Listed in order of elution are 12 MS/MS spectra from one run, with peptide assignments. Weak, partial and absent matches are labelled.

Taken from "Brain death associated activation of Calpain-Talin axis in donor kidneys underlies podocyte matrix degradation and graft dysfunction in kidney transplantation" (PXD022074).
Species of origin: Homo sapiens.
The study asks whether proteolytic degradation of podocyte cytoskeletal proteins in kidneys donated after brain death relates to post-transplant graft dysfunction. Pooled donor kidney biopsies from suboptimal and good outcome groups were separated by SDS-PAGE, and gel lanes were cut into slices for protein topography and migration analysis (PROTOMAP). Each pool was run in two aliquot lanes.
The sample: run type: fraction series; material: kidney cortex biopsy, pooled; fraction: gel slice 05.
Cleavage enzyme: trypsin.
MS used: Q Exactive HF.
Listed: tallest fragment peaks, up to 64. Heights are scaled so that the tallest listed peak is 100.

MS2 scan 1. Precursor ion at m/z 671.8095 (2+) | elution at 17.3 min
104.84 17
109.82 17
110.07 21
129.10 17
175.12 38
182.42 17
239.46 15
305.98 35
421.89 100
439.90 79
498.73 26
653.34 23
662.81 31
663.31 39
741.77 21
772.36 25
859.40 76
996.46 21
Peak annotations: 175.12 [y1]; 859.40 [y9]; 996.46 [y10]; 498.73 [y10 2+]; 662.81 [precursor-H2O 2+]; 110.07 [imm H]; 663.31 [precursor-H2O 2+ M+1]
Best candidate: TSASHSSASGHTGR
Confidence: strong, 90%
Modified residues: none
Elemental formula: C51H83N21O22
Monoisotopic mass: 1341.6022 Da
Precursor mass error: +1.7 ppm
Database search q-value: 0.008

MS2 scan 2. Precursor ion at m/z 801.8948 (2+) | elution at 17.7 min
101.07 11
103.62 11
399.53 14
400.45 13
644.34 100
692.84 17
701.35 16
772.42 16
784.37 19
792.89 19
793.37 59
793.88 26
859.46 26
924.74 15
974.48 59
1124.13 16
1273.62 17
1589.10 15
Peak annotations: 644.34 [y6]; 772.42 [y7]; 859.46 [y8]; 974.48 [y9]; 1273.62 [y12]; 701.35 [y13 2+]; 692.84 [y13-NH3 2+]; 792.89 [precursor-H2O 2+]; 793.37 [precursor-NH3 2+]
Best candidate: SNQNGKDSKPSSTPR
Confidence: strong, 90%
Modified residues: none
Elemental formula: C63H107N23O26
Monoisotopic mass: 1601.7758 Da
Precursor mass error: -0.4 ppm
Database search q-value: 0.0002

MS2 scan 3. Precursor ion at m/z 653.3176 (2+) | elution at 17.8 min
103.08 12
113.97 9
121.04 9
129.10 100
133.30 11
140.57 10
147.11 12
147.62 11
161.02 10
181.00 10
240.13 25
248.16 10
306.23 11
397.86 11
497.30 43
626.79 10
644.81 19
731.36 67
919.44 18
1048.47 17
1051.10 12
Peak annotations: 147.11 [y1]; 248.16 [y2]; 731.36 [y7]; 919.44 [y9]; 129.10 [y1-H2O]; 240.13 [b2-H2O]; 644.81 [precursor-NH3 2+]
Best candidate: KEESTPNNASTK
Confidence: strong, 90%
Modified residues: none
Elemental formula: C52H88N16O23
Monoisotopic mass: 1304.6208 Da
Precursor mass error: -0.1 ppm
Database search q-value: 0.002

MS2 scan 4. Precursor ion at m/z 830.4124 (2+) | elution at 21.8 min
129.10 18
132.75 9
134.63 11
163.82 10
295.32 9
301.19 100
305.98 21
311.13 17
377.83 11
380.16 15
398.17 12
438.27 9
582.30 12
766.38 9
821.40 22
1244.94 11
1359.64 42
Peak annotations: 301.19 [y3]; 582.30 [y11 2+]; 311.13 [b4]; 398.17 [b5]; 1359.64 [b14]; 129.10 [y1-H2O]; 766.38 [y16-NH3 2+]; 380.16 [b5-H2O]; 821.40 [precursor-H2O 2+]
Best candidate: (pyro)-QAGASVKEESSSSKPGK
Confidence: strong, 90%
Modified residues: cyclisation to pyroglutamate on the N-terminus
Elemental formula: C68H114N20O28
Monoisotopic mass: 1658.8111 Da
Precursor mass error: -0.5 ppm
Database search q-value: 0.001

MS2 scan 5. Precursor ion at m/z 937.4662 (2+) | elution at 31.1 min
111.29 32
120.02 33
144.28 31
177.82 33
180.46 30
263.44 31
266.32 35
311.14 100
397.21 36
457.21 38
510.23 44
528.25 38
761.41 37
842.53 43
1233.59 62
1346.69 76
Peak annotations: 761.41 [y7]; 1233.59 [y13]; 1346.69 [y14]; 457.21 [b4]; 528.25 [b5]; 311.14 [b3-H2O]; 510.23 [b5-H2O]
Best candidate: EAQQALGSAAADATEAKNK
Confidence: weak, 60%

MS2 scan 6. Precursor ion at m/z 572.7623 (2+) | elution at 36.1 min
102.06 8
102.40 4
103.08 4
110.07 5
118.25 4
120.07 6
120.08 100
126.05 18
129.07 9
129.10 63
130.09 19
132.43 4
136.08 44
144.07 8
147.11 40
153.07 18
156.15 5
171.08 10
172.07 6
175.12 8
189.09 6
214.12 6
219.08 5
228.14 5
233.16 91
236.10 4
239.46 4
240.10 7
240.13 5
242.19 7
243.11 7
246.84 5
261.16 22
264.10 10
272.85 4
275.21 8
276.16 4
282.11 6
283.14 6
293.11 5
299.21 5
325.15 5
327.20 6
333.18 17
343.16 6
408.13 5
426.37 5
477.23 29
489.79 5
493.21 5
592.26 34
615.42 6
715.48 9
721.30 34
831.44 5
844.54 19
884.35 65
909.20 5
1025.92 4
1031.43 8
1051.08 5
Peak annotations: 147.11 [y1]; 276.16 [y2]; 333.18 [y3]; 477.23 [y5]; 592.26 [y6]; 721.30 [y7]; 884.35 [y8]; 1031.43 [y9]; 261.16 [b2]; 129.10 [y1-H2O]; 130.09 [y1-NH3]; 233.16 [a2]; 293.11 [internal-YE]; 102.06 [imm E]; 120.08 [imm F]; 136.08 [imm Y]
Best candidate: LFYEDGSGEK
Confidence: very strong, 99%
Modified residues: none
Elemental formula: C51H73N11O19
Monoisotopic mass: 1143.5084 Da
Precursor mass error: +1.4 ppm
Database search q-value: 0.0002

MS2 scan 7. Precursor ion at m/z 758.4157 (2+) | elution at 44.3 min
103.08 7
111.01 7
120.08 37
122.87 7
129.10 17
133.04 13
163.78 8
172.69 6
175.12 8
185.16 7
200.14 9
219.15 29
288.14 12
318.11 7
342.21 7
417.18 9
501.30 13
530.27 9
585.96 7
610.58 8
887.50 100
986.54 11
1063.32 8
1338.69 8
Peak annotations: 887.50 [y8]; 288.14 [b3]; 417.18 [b4]; 530.27 [b5]; 129.10 [y1-H2O]
Best candidate: GMVELVPASDTLRK
Confidence: strong, 90%
Modified residues: none
Elemental formula: C65H114N18O21S
Monoisotopic mass: 1514.8127 Da
Precursor mass error: +2.8 ppm
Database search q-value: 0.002

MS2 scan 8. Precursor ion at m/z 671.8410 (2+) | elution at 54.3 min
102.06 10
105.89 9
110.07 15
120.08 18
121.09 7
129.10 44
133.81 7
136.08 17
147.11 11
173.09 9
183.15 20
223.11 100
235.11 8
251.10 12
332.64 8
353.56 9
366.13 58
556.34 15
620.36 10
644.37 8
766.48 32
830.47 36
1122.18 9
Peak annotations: 147.11 [y1]; 830.47 [y8]; 251.10 [b2]; 366.13 [b3]; 129.10 [y1-H2O]; 556.34 [y6-CH4SO]; 766.48 [y8-CH4SO]; 223.11 [a2]; 120.08 [imm F]; 136.08 [imm Y]
Best candidate: SYDFPIGM(ox)GIVK
Confidence: strong, 90%
Modified residues: oxidation on M8
Elemental formula: C62H95N13O18S
Monoisotopic mass: 1341.6639 Da
Precursor mass error: +2.7 ppm
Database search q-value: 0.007

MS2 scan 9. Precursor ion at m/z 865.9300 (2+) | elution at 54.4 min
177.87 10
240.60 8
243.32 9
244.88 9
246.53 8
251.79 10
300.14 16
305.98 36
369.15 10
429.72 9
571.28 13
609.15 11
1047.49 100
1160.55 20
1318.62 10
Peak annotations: 1047.49 [y9]; 1160.55 [y10]; 1318.62 [y12]; 571.28 [b6]; 300.14 [internal-PMA]
Best candidate: LPMASALPEALC(cam)SQSR
Confidence: weak, 60%

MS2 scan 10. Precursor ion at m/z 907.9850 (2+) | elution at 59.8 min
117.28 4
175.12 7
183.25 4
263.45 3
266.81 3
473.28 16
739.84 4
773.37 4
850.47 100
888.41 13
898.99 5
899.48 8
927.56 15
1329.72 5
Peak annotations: 175.12 [y1]; 473.28 [y5]; 927.56 [y9]; 1329.72 [y13]; 850.47 [y16 2+]; 773.37 [b7]; 888.41 [b8]; 898.99 [precursor-H2O 2+]; 899.48 [precursor-NH3 2+]
Best candidate: DTRLSAEDLVLEGAGLR
Confidence: strong, 90%
Modified residues: none
Elemental formula: C76H131N23O28
Monoisotopic mass: 1813.9534 Da
Precursor mass error: +1.1 ppm
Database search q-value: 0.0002

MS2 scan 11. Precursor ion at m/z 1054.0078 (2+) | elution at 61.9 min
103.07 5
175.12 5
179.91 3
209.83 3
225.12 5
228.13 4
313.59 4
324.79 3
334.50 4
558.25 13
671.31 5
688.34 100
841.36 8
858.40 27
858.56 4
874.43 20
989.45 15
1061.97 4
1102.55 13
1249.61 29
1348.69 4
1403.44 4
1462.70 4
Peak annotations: 175.12 [y1]; 688.34 [y6]; 874.43 [y8]; 989.45 [y9]; 1102.55 [y10]; 1249.61 [y11]; 1348.69 [y12]; 558.25 [b5]; 858.40 [b8]; 671.31 [y6-NH3]; 225.12 [b2-H2O]; 228.13 [internal-LN]
Best candidate: (ac)-SLNNSSNVFLDSVPSNTNR
Confidence: strong, 90%
Modified residues: acetylation on the N-terminus
Elemental formula: C87H139N27O34
Monoisotopic mass: 2105.9978 Da
Precursor mass error: +1.6 ppm
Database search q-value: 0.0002

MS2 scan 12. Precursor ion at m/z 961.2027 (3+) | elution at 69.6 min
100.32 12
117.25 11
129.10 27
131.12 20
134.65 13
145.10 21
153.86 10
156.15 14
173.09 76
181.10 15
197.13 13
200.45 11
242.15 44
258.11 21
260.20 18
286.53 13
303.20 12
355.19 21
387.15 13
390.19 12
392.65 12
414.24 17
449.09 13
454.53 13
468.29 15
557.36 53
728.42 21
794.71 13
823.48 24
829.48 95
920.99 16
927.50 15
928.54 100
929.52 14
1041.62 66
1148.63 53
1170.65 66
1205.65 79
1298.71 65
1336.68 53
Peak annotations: 260.20 [y2]; 557.36 [y5]; 728.42 [y7]; 829.48 [y8]; 928.54 [y9]; 1041.62 [y10]; 1298.71 [y12]; 173.09 [b2]; 414.24 [b4]; 920.99 [b16 2+]; 129.10 [y1-H2O]; 145.10 [a2]; 242.15 [internal-LQ]; 258.11 [internal-QE]; 387.15 [internal-QEE]
Best candidate: TALQEEIKSKVDQIQEIVTGNPTVIK
Confidence: strong, 90%
Modified residues: none
Elemental formula: C126H217N33O43
Monoisotopic mass: 2880.5808 Da
Precursor mass error: +1.9 ppm
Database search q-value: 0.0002